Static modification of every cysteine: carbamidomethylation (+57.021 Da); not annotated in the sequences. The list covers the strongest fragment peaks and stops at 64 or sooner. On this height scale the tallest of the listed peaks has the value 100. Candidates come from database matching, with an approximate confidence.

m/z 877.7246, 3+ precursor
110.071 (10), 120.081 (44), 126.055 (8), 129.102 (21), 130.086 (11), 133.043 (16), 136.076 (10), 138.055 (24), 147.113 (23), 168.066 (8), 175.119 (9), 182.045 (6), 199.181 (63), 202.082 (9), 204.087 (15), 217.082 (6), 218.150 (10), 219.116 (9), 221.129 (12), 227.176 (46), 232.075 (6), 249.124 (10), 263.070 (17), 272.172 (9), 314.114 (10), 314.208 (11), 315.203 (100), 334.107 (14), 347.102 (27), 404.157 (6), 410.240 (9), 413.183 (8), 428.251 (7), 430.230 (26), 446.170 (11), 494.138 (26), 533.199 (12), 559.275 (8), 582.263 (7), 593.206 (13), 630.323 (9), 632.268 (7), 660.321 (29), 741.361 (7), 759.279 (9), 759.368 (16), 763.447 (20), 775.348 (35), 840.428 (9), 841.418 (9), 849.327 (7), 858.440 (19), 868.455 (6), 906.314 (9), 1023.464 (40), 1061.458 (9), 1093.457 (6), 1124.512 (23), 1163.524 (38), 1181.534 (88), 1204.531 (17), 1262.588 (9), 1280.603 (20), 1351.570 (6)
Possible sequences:
* LLSNW(ox)EVCADM(ox)VGTFTDTEDPAK | strong, 90%
Modifications: oxidation on W5 and oxidation on M11; Formula: C112H171N27O42S2; Monoisotopic mass: 2630.1516 Da; Error: +0.1 ppm; Explained intensity: 82%; Protein: Retinol-binding protein 4 (Rbp4, Q00724); Position in protein: 81-103; Taxon: Mus musculus; Observed mass: 2630.152 Da; Residues the ladder does not order: C8-D10, F15-T16
Peaks accounted for: 120.081 Imm-F; 129.102 y1-H2O; 130.086 y1-NH3; 133.043 Imm-C(cam); 147.113 y1; 199.181 a2; 202.082 internal-SN; 217.082 internal-TD; 218.150 y2; 221.129 internal-TF-CO; 227.176 b2; 232.075 internal-CA; 249.124 internal-TF; 263.070 internal-DM(ox); 314.208 b3; 315.203 y3; 334.107 internal-ADM(ox); 347.102 internal-CAD; 404.157 internal-SNW(ox); 410.240 b4-H2O; 428.251 b4; 430.230 y4; 446.170 internal-NW(ox)E; 494.138 internal-CADM(ox); 533.199 internal-SNW(ox)E; 559.275 y5; 582.263 y11-H2O²⁺; 630.323 b5; 660.321 y6; 741.361 b6-H2O; 759.368 b6; 775.348 y7; 840.428 b7-H2O; 841.418 b7-NH3; 858.440 b7; 1023.464 y9; 1093.457 y19-H2O²⁺; 1124.512 y10; 1163.524 y11-H2O; 1181.534 y11; 1204.531 b10; 1262.588 y12-H2O; 1280.603 y12; 1351.570 b11

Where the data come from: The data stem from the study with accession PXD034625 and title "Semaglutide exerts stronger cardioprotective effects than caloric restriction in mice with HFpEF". Biological source: Mus musculus. Sample details: material: blood plasma. The digest was prepared with trypsin. How were the ions fragmented? By HCD.